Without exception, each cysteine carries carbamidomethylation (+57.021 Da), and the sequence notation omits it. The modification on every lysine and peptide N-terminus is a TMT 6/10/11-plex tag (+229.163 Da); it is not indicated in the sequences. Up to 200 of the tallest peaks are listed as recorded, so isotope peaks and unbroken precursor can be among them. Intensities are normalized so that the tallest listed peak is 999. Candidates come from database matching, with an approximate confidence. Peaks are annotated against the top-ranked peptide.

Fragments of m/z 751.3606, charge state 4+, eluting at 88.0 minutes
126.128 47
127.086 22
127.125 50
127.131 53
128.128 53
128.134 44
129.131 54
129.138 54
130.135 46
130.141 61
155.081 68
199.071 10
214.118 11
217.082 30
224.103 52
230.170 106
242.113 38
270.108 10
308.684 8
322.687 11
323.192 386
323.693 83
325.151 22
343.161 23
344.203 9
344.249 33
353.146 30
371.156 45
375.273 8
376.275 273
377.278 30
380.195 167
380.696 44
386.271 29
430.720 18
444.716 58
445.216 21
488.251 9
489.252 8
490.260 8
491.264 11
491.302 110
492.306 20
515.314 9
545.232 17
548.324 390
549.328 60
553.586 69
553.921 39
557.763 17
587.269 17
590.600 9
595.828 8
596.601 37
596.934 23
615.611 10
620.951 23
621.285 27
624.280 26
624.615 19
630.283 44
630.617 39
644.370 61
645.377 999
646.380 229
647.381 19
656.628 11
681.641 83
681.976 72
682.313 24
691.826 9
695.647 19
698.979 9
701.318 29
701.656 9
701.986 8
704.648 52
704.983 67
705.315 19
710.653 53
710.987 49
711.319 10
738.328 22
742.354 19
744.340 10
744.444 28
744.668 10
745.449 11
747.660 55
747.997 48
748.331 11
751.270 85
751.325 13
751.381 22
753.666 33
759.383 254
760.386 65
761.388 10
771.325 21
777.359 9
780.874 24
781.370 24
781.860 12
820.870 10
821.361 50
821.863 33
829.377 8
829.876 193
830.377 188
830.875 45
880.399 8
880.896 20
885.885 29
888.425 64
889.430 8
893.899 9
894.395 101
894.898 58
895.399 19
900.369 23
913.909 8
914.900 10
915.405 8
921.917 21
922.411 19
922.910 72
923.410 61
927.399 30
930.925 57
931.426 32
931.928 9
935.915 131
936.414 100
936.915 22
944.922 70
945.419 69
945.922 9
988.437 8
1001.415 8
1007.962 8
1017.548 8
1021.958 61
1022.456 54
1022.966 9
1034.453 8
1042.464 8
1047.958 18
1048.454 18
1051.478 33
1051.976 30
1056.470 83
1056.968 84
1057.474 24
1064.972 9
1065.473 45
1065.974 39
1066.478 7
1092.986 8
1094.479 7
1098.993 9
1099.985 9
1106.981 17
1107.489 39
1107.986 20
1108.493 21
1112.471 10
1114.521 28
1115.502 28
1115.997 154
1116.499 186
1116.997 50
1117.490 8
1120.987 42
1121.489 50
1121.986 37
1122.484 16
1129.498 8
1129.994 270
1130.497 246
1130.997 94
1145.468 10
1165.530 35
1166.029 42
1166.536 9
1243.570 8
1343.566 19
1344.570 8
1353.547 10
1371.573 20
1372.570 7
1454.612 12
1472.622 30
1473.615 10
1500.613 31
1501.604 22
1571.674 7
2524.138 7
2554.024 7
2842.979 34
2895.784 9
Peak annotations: y1 376.28 | y2 491.30 | y3 548.32 | y4 645.38 | y4++ 323.19 | y5 744.44 | y8 1017.55 | b1 386.27 | b2 515.31 | b4 759.38 | b4++ 380.20 | b5 888.43 | b5++ 444.72 | b7 1114.52 | b7++ 557.76 | b8 1243.57 | b12++ 829.88 | b12+++ 553.59 | b13++ 894.40 | b13+++ 596.60 | b14++ 944.92 | b14+++ 630.28 | b16++ 1021.96 | b16+++ 681.64 | b17++ 1065.47 | b17+++ 710.65 | b18++ 1129.99 | b18+++ 753.67 | b4-NH3 742.35 | b9-NH3++ 691.83 | b12-H2O++ 820.87 | b12-NH3++ 821.36 | b13-NH3++ 885.89 | b14-H2O++ 935.92 | b17-H2O++ 1056.47 | b18-H2O++ 1120.99 | internal-PG-CO 127.09 | internal-PG 155.08 | internal-SE-H2O 199.07 | internal-SE 217.08 | internal-PGS-H2O 224.10 | internal-PGS 242.11 | internal-PGD 270.11 | internal-TPGS 343.16 | internal-PGSE 371.16 | whole tag 230.17 | tag reporter 126.13 | tag reporter 127.13 | tag reporter 127.13 | tag reporter 128.13 | tag reporter 128.13 | tag reporter 129.13 | tag reporter 129.14 | tag reporter 130.14 | tag reporter 130.14 | y4++ 13C 323.69 | y1 13C 377.28 | b4++ 13C 380.70 | b5++ 13C 445.22 | y2 13C 492.31 | y3 13C 549.33 | b12+++ 13C 553.92 | b13+++ 13C 596.93 | b14+++ 13C 630.62 | y4 13C 646.38 | y4 13C2 647.38 | b16+++ 13C 681.98 | b16+++ 13C2 682.31 | b17+++ 13C 710.99 | b17+++ 13C2 711.32 | y5 13C 745.45 | b4 13C 760.39 | b4 13C2 761.39 | b12-NH3++ 13C 821.86 | b12++ 13C 830.38 | b12++ 13C2 830.88 | b5 13C 889.43 | b13++ 13C 894.90 | b13++ 13C2 895.40 | b14-H2O++ 13C 936.41 | b14-H2O++ 13C2 936.92 | b14++ 13C 945.42 | b14++ 13C2 945.92 | b16++ 13C 1022.46 | b16++ 13C2 1022.97 | b17-H2O++ 13C 1056.97 | b17-H2O++ 13C2 1057.47 | b17++ 13C 1065.97 | b17++ 13C2 1066.48 | b18-H2O++ 13C 1121.49 | b18-H2O++ 13C2 1121.99 | b18-H2O++ 13C3 1122.48 | b18++ 13C 1130.50 | b18++ 13C2 1131.00
Peptide: REEDEPEERSGDETPGSEVPGDK
Match probability: 99%
Modified residues: only the fixed ones; Molecular formula: C117[13C]8H198N32[15N]2O51; Calculated mass: 3001.4154 Da; Intensity explained: 75%; Cleavages seen: 17 of 22; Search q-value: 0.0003; Protein's organism: Homo sapiens; Precursor neutral mass: 3001.413 Da; Order not fixed by the main ion series: E3-D4, P6-E7, R9-D12

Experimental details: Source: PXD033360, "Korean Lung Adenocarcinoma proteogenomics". Organism(s): Homo sapiens. Recorded for this sample: material: lung tissue; clinical group: never-smoker lung adenocarcinoma without EGFR or ALK alteration; extract: tryptic peptides, high-pH reversed-phase fraction, global proteome; fraction: 10. Protease for the digest: trypsin. Mass spectrometer: Q Exactive. Fragmentation method: HCD.